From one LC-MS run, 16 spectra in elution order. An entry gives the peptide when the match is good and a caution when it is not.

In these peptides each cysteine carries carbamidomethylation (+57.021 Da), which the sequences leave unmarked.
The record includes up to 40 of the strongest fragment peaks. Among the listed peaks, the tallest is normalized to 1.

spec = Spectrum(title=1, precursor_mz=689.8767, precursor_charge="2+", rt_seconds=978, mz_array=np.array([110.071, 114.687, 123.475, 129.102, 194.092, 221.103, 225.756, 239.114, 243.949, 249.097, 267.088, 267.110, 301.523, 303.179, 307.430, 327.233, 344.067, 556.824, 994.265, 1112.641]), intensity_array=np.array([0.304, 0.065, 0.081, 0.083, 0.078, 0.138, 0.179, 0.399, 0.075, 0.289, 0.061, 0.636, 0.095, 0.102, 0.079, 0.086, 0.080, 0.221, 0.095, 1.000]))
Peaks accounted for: 110.071 = imm(H) | 239.114 = a2 | 249.097 = b2-H2O | 267.110 = b2 | 303.179 = y2 | 556.824 = y9^2 | 1112.641 = y9
Call: HEPLKDKVEQR (prob. 60%)

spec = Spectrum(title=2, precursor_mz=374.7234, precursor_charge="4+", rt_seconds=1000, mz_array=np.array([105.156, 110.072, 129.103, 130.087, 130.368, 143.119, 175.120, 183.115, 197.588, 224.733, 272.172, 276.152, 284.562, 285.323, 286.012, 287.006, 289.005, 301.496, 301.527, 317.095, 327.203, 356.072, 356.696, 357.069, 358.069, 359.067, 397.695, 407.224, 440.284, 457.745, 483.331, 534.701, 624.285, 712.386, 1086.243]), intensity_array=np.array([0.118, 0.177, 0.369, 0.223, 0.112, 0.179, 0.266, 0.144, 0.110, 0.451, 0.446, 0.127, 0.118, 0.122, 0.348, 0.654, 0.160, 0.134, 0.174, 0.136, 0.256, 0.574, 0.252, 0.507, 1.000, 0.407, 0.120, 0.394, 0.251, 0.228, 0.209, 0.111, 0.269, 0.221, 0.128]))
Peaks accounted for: 110.072 = imm(H) | 129.103 = y1-H2O | 130.087 = y1-NH3 | 183.115 = b2-NH3 | 276.152 = y4-NH3^2 | 356.696 = y6^2 | 407.224 = y7^2 | 457.745 = y8^2 | 483.331 = b5 | 712.386 = y6
Call: AKAVIVTTGSQHRK (prob. 90%)
Formula: C64H114N22O19
Calculated monoisotopic mass: 1494.8631 Da
Explained intensity: 25%

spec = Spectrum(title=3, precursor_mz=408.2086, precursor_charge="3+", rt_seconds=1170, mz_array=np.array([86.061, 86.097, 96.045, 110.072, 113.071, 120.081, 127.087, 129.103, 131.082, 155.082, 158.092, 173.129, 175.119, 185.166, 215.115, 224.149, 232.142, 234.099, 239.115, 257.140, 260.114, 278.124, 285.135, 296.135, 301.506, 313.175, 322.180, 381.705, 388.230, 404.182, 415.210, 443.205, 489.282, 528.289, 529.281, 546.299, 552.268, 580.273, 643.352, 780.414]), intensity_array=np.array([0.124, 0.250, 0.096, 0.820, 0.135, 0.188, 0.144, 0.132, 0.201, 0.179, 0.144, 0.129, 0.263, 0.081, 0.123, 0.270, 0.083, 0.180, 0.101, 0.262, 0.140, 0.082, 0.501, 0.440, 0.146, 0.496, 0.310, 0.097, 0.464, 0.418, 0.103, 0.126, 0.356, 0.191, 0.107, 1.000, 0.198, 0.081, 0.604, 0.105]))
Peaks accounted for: 110.072 = imm(H) | 120.081 = imm(F) | 127.087 = internal PG-CO | 131.082 = a2 | 155.082 = internal PG | 158.092 = y1-NH3 | 175.119 = y1 | 215.115 = y2-NH3 | 232.142 = y2 | 239.115 = internal TH | 257.140 = internal HF-CO | 278.124 = b3-H2O | 285.135 = internal HF | 296.135 = b3 | 313.175 = y7-H2O^2 | 322.180 = y7^2 | 381.705 = y8-H2O^2 | 388.230 = y4 | 415.210 = a4 | 443.205 = b4 | 489.282 = y5 | 528.289 = y6-H2O | 529.281 = y6-NH3 | 546.299 = y6 | 552.268 = a5 | 580.273 = b5 | 643.352 = y7 | 780.414 = y8
Call: GTHFHPGTGVGR (prob. 99%)
Formula: C53H79N19O15
Calculated monoisotopic mass: 1221.6003 Da
Explained intensity: 79%

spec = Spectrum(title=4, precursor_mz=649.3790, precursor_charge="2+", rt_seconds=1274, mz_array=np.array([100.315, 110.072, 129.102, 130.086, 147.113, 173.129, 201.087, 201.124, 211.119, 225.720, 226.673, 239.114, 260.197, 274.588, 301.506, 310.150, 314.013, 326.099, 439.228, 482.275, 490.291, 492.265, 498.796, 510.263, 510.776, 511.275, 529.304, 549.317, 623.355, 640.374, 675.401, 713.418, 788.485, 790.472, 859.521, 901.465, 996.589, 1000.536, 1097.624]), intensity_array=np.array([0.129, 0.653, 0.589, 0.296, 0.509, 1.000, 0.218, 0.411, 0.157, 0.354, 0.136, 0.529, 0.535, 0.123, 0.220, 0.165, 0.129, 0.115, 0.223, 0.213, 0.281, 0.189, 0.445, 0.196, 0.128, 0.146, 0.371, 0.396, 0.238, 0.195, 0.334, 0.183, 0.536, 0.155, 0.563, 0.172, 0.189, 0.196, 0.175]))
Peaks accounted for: 110.072 = imm(H) | 129.102 = y1-H2O | 130.086 = y1-NH3 | 147.113 = y1 | 173.129 = a2 | 201.124 = b2 | 211.119 = internal TH-CO | 239.114 = internal TH | 260.197 = y2 | 310.150 = internal THA | 439.228 = b4 | 482.275 = a5 | 490.291 = y4 | 492.265 = b5-H2O | 498.796 = y9^2 | 510.263 = b5 | 510.776 = b10-H2O^2 | 511.275 = b10-NH3^2 | 549.317 = y10^2 | 623.355 = b6 | 640.374 = precursor-H2O^2 | 675.401 = y6 | 788.485 = y7 | 790.472 = b8-H2O | 859.521 = y8 | 996.589 = y9 | 1097.624 = y10
Call: TVTHALGKTEIK (prob. 99%)
Formula: C57H100N16O18
Calculated monoisotopic mass: 1296.7402 Da
Explained intensity: 80%

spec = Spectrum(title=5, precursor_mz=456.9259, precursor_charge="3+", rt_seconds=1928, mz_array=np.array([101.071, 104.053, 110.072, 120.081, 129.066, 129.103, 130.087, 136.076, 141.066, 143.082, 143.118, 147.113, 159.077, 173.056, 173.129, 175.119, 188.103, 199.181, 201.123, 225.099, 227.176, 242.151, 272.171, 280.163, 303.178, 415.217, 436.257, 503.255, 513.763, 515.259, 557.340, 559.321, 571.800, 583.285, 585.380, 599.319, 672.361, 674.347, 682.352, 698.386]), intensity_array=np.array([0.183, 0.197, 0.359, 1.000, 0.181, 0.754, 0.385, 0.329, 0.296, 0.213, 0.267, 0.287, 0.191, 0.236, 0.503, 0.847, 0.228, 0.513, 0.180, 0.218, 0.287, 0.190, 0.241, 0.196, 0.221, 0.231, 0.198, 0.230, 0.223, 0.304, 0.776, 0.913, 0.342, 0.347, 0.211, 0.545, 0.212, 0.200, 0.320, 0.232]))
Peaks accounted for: 175.119 = y1 | 199.181 = a2 | 227.176 = b2 | 415.217 = y8^2 | 515.259 = y10^2 | 571.800 = y11^2
Call: LLLAEGTAPDGRR (prob. 90%)
Formula: C58H101N19O19
Calculated monoisotopic mass: 1367.7521 Da
Explained intensity: 18%

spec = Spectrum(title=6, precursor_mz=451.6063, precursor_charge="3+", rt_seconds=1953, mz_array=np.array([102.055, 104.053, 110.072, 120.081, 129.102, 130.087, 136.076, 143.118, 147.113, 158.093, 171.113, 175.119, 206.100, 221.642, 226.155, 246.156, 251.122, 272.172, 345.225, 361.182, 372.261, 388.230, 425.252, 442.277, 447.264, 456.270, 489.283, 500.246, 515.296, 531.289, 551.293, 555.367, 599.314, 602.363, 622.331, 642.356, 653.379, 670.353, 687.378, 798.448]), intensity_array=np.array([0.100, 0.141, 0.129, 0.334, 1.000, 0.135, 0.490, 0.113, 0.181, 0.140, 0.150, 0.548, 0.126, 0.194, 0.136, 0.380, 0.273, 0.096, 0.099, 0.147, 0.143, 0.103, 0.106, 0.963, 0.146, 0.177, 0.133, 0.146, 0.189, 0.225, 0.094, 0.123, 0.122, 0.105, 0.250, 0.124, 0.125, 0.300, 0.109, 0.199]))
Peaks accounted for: 102.055 = imm(E) | 120.081 = b2-NH3^2 | 143.118 = internal VA-CO | 158.093 = y1-NH3 | 171.113 = internal VA | 175.119 = y1 | 221.642 = y4^2 | 345.225 = y3 | 425.252 = y4-NH3 | 442.277 = y4 | 447.264 = b8-H2O^2 | 456.270 = b8^2 | 500.246 = b4 | 555.367 = y5 | 599.314 = b5 | 642.356 = a6 | 670.353 = b6 | 798.448 = b7
Call: VRDEVAKLPGLR (prob. 99%)
Formula: C59H105N19O17
Calculated monoisotopic mass: 1351.7936 Da
Explained intensity: 46%

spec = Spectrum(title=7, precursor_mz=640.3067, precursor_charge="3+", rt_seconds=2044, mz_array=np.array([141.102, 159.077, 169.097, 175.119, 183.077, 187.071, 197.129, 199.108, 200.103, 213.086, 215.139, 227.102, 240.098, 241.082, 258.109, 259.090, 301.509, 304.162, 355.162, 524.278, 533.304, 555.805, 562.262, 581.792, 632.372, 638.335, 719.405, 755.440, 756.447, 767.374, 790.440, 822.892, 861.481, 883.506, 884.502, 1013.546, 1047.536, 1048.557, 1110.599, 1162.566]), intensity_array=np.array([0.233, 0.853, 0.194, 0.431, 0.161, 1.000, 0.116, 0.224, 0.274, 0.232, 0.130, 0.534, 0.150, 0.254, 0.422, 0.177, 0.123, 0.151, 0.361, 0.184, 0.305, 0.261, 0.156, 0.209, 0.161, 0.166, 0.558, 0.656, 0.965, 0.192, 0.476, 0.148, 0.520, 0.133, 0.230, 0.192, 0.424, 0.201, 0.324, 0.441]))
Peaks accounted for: 159.077 = a2 | 175.119 = y1 | 187.071 = b2 | 200.103 = internal AQ | 240.098 = b3-H2O | 258.109 = b3 | 304.162 = y2 | 524.278 = y10^2 | 533.304 = y4 | 581.792 = y11^2 | 632.372 = y5 | 638.335 = y12^2 | 719.405 = y6 | 767.374 = y14^2 | 790.440 = y7 | 822.892 = y15-NH3^2 | 861.481 = y8 | 1047.536 = y10 | 1162.566 = y11
Call: DAAQEEIDGEAASVTKER (prob. 99%)
Formula: C77H127N23O34
Calculated monoisotopic mass: 1917.8916 Da
Explained intensity: 55%

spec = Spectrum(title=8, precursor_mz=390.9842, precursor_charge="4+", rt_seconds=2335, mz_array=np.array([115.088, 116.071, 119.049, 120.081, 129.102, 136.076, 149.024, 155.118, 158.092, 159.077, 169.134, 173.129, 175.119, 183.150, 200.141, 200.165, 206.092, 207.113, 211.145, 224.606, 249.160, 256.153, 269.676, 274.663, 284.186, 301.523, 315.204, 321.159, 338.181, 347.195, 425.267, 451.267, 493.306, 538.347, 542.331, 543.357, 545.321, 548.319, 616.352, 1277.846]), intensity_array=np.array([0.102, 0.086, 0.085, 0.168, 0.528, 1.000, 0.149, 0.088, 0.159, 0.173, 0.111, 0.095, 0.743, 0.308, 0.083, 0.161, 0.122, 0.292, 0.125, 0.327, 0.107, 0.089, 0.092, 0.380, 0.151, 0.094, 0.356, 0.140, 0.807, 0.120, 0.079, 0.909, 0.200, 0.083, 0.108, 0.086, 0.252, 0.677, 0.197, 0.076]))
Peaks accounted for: 136.076 = imm(Y) | 158.092 = y1-NH3 | 159.077 = internal TG | 175.119 = y1 | 183.150 = internal LP-CO | 200.141 = b2 | 211.145 = internal LP | 274.663 = y4^2 | 321.159 = y2-NH3 | 338.181 = y2 | 451.267 = y3 | 542.331 = b5 | 548.319 = y4
Call: KAVDKITGSLPLYR (prob. 90%)
Formula: C71H121N19O20
Calculated monoisotopic mass: 1559.9035 Da
Explained intensity: 57%

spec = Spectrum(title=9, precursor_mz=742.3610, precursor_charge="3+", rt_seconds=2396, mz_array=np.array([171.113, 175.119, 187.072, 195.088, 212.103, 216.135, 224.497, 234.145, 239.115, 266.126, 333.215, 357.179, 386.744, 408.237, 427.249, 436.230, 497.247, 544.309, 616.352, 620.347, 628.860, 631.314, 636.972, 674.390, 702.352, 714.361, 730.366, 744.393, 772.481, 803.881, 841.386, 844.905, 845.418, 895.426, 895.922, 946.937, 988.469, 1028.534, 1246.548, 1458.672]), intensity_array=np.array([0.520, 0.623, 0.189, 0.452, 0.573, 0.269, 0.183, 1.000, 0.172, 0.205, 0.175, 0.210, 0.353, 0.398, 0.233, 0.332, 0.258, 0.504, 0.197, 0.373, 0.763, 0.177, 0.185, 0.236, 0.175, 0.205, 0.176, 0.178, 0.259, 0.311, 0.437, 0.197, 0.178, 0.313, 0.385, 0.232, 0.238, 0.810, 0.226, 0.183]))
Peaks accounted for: 171.113 = b2 | 216.135 = y2-H2O | 234.145 = y2 | 266.126 = internal AGH | 333.215 = y3 | 357.179 = y7-NH3^2 | 408.237 = a5 | 436.230 = b5 | 544.309 = y5 | 730.366 = y7 | 841.386 = b15^2 | 844.905 = y14^2 | 895.426 = y15^2 | 895.922 = y15^2 M+1 | 946.937 = b17^2
Call: GIAGHTTEFFDRYGEPNVSK (prob. 90%)
Formula: C99H145N27O32
Calculated monoisotopic mass: 2224.0549 Da
Explained intensity: 41%

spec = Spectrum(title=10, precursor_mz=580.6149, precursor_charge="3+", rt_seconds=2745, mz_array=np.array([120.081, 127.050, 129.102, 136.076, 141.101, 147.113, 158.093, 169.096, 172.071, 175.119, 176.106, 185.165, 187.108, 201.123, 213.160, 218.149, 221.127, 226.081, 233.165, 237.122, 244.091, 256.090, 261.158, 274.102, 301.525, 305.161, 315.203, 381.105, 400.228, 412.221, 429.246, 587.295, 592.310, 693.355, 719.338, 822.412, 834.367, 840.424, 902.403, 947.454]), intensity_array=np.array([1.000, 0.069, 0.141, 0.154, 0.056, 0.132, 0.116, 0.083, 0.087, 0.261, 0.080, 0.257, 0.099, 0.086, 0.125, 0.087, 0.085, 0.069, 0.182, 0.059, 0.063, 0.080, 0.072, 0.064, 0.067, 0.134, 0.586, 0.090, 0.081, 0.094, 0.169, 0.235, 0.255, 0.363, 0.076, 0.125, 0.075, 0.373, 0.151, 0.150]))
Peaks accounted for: 120.081 = imm(F) | 129.102 = y1-H2O | 136.076 = imm(Y) | 141.101 = internal PA-CO | 147.113 = y1 | 169.096 = internal PA | 172.071 = b2 | 201.123 = y2-NH3 | 218.149 = y2 | 244.091 = internal QD | 256.090 = internal GTD-H2O | 274.102 = internal GTD | 315.203 = y3 | 412.221 = y4-NH3 | 429.246 = y4 | 592.310 = y5 | 693.355 = y6 | 822.412 = y7-H2O | 840.424 = y7
Call: GNQDLGTDVFTYNPAK (prob. 99%)
Formula: C76H114N20O27
Calculated monoisotopic mass: 1738.8162 Da
Explained intensity: 61%

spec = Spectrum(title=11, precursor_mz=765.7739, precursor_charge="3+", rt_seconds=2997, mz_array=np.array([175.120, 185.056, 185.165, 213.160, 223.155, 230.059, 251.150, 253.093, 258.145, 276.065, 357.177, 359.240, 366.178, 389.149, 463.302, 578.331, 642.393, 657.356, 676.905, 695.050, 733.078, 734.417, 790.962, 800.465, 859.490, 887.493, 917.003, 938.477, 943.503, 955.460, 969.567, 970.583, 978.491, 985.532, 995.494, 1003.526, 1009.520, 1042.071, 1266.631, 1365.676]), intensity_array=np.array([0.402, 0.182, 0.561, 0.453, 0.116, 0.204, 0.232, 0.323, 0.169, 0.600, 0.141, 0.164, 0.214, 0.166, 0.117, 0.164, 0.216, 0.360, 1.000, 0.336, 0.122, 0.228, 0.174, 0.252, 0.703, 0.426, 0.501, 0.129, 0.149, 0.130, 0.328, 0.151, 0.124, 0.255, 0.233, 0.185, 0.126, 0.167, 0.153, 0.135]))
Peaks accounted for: 175.120 = y1 | 185.165 = a2 | 213.160 = b2 | 223.155 = internal LH-CO | 251.150 = internal LH | 253.093 = internal HD | 359.240 = y3 | 366.178 = internal LHD | 463.302 = b4 | 578.331 = b5 | 657.356 = y18^3 | 676.905 = y13^2 | 695.050 = y19^3 | 734.417 = y14^2 | 790.962 = y15^2 | 859.490 = y16^2 | 917.003 = y17^2 | 943.503 = b8 | 969.567 = y9 | 985.532 = y18^2 | 1042.071 = y19^2
Call: VLLHDHLDGGLRPGTIIELAR (prob. 99%)
Formula: C102H171N31O29
Calculated monoisotopic mass: 2294.2859 Da
Explained intensity: 64%

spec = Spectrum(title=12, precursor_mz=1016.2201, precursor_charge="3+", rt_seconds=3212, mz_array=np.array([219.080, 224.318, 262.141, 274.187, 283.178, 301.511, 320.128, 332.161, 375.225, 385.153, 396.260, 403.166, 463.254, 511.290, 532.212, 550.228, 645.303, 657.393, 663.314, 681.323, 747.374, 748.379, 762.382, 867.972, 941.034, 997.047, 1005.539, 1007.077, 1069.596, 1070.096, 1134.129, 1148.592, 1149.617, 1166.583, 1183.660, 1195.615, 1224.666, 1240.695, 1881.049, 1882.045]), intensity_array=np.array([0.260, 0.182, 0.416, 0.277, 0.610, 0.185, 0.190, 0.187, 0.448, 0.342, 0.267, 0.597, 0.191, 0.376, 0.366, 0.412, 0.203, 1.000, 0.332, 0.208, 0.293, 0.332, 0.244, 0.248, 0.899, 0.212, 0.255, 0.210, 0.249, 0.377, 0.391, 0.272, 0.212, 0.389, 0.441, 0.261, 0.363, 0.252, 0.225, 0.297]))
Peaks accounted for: 219.080 = b2 | 262.141 = y2 | 283.178 = internal PGK | 320.128 = b3 | 375.225 = y3 | 396.260 = internal IPGK | 403.166 = b4-H2O | 463.254 = internal TTFL | 511.290 = internal PGKID | 550.228 = b5-H2O | 657.393 = y6 | 663.314 = b6-H2O | 681.323 = b6 | 762.382 = b7-H2O | 941.034 = y18^2 | 997.047 = y19-NH3^2 | 1005.539 = y19^2 | 1069.596 = y20^2 | 1070.096 = y20^2 M+1 | 1134.129 = y21^2 | 1166.583 = b10 | 1183.660 = y22^2 | 1195.615 = b22^2 | 1881.049 = y18 | 1882.045 = y18 M+1
Call: SMTTFLVEKEPGFGEVRPGLTIPGKIDK (prob. 90%)
Formula: C138H224N34O41S
Calculated monoisotopic mass: 3045.6209 Da
Explained intensity: 71%

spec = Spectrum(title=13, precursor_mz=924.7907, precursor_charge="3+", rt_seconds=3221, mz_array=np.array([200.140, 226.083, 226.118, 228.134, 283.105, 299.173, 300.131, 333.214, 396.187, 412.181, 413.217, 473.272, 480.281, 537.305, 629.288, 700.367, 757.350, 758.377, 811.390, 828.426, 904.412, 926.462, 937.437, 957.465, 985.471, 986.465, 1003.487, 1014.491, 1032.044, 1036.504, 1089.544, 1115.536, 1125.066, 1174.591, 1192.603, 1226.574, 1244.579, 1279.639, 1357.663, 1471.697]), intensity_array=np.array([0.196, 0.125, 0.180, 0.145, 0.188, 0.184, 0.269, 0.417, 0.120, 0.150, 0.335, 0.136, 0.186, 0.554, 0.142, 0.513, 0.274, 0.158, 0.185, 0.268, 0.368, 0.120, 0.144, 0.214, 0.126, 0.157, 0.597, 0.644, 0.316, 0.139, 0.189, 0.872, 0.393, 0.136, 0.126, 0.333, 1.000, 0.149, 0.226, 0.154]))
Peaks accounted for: 200.140 = internal KA | 226.118 = b2-H2O | 228.134 = internal NI | 299.173 = internal LGQ | 300.131 = internal GQN | 333.214 = y3 | 412.181 = b4-NH3 | 413.217 = internal LGQN | 480.281 = y4 | 537.305 = y5 | 629.288 = b6 | 700.367 = y6 | 757.350 = b7 | 811.390 = y7-NH3 | 828.426 = y7 | 904.412 = b8 | 926.462 = y17-NH3^2 | 957.465 = y8 | 985.471 = b9-H2O | 986.465 = b9-NH3 | 1003.487 = b9 | 1014.491 = y9 | 1115.536 = y10 | 1226.574 = y11-H2O | 1244.579 = y11 | 1357.663 = y12 | 1471.697 = y13
Call: DKANAEQFVLGQNIETGEQYGFSVK (prob. 99%)
Formula: C122H186N32O42
Calculated monoisotopic mass: 2771.3402 Da
Explained intensity: 79%

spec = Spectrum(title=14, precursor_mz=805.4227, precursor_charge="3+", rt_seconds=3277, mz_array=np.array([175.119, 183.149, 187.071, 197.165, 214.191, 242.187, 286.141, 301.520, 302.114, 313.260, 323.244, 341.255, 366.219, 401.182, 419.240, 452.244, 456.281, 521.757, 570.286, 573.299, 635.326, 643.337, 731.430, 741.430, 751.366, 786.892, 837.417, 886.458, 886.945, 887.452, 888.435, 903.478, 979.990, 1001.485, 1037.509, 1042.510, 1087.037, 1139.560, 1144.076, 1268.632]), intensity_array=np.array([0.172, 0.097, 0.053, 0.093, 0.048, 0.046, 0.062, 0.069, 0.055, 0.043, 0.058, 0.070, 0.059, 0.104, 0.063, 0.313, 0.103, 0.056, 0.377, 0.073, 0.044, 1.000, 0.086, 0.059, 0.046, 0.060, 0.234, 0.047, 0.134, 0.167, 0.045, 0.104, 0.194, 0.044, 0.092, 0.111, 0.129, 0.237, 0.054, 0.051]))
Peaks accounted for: 175.119 = y1 | 214.191 = a2 | 242.187 = b2 | 286.141 = internal VAD | 302.114 = internal DW | 313.260 = a3 | 323.244 = b3-H2O | 341.255 = b3 | 366.219 = y5^2 | 401.182 = internal VDW | 452.244 = y7^2 | 456.281 = b4 | 643.337 = y11^2 | 731.430 = y5 | 741.430 = b6 | 786.892 = y14^2 | 837.417 = y15^2 | 886.458 = y7-NH3 | 886.945 = y16^2 | 887.452 = y16^2 M+1 | 903.478 = y7 | 979.990 = y17^2 | 1001.485 = y8-NH3 | 1037.509 = y18^2 | 1087.037 = y19^2 | 1268.632 = y11-NH3
Call: KIVDWVTATDPVADGDRTWLR (prob. 99%)
Formula: C108H168N30O33
Calculated monoisotopic mass: 2413.2390 Da
Explained intensity: 71%
Probable co-eluting peptide: GELGDPPGGWPEPFR, charge 2, m/z 805.89; its peaks: 187.071 = b2 | 419.240 = y3 | 888.435 = y7 | 1042.510 = y9 | 1139.560 = y10

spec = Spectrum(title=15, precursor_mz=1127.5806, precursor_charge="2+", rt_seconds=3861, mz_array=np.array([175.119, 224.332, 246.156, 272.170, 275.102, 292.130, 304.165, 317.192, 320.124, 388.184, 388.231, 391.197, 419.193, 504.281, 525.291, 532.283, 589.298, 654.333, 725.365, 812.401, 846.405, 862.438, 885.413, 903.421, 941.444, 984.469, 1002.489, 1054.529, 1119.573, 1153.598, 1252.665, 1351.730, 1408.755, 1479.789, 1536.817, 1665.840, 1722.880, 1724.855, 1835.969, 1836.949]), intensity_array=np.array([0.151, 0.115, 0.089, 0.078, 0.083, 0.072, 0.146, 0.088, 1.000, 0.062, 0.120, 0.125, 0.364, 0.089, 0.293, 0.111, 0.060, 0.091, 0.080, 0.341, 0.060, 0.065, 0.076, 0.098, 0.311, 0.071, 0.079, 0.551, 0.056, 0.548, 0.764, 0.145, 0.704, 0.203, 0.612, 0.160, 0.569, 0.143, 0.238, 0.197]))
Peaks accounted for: 175.119 = y1 | 246.156 = y2 | 292.130 = a3 | 304.165 = internal GFV | 317.192 = y3 | 320.124 = b3 | 388.231 = y4 | 391.197 = a4 | 419.193 = b4 | 504.281 = a5 | 525.291 = y5 | 532.283 = b5 | 589.298 = b6 | 654.333 = y6 | 725.365 = y7 | 812.401 = y8 | 846.405 = b9 | 885.413 = b10-H2O | 903.421 = b10 | 941.444 = y9 | 1002.489 = b11 | 1054.529 = y10 | 1153.598 = y11 | 1252.665 = y12 | 1351.730 = y13 | 1408.755 = y14 | 1479.789 = y15 | 1536.817 = y16 | 1722.880 = y18 | 1835.969 = y19
Call: DGFVLGEGAGVVVLESAEHAAAR (prob. 99%)
Formula: C98H156N28O33
Calculated monoisotopic mass: 2253.1390 Da
Explained intensity: 89%

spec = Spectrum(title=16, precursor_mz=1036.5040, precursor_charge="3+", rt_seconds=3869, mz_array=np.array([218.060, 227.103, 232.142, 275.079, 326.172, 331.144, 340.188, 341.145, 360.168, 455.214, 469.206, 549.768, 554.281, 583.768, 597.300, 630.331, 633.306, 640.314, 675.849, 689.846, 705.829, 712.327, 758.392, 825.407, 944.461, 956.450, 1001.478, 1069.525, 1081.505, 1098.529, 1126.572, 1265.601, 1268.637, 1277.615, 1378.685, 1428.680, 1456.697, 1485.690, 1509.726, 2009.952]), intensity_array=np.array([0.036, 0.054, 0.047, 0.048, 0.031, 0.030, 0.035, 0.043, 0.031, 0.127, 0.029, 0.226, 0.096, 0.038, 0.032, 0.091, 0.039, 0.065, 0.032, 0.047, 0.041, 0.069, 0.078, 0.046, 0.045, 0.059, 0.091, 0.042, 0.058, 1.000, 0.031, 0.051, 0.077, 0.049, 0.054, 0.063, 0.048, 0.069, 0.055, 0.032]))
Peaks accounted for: 218.060 = internal GC | 227.103 = internal PE | 232.142 = y2 | 275.079 = internal GCG | 326.172 = b3 | 331.144 = internal LGC | 340.188 = internal PEL | 341.145 = internal PGGE | 455.214 = internal PELD | 469.206 = internal PGGEQ | 549.768 = y11^2 | 554.281 = b5 | 597.300 = y12-H2O^2 | 630.331 = y6 | 633.306 = b11^2 | 689.846 = b12^2 | 705.829 = y14-H2O^2 | 712.327 = internal PRDIDD | 758.392 = y7 | 944.461 = y9 | 1001.478 = y10 | 1081.505 = y11-NH3 | 1098.529 = y11 | 1265.601 = b11 | 1268.637 = y13 | 1277.615 = y24^2 | 1378.685 = b12 | 1428.680 = y14 | 1485.690 = y15 | 1509.726 = b13
Call: VPELDPRDIDDLMLGCGLPGGEQGNNLGR (prob. 99%)
Formula: C129H211N39O46S2
Calculated monoisotopic mass: 3106.4812 Da
Explained intensity: 87%

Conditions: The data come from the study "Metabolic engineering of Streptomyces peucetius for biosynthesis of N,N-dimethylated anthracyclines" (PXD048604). Taxonomy: Streptomyces peucetius subsp. caesius. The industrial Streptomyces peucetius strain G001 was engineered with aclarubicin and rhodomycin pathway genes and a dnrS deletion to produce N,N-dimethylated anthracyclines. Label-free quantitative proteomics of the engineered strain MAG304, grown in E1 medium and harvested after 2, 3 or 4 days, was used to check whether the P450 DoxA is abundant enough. The protease used was trypsin. The mass spectrometer used was Q Exactive HF, with HCD as the fragmentation method.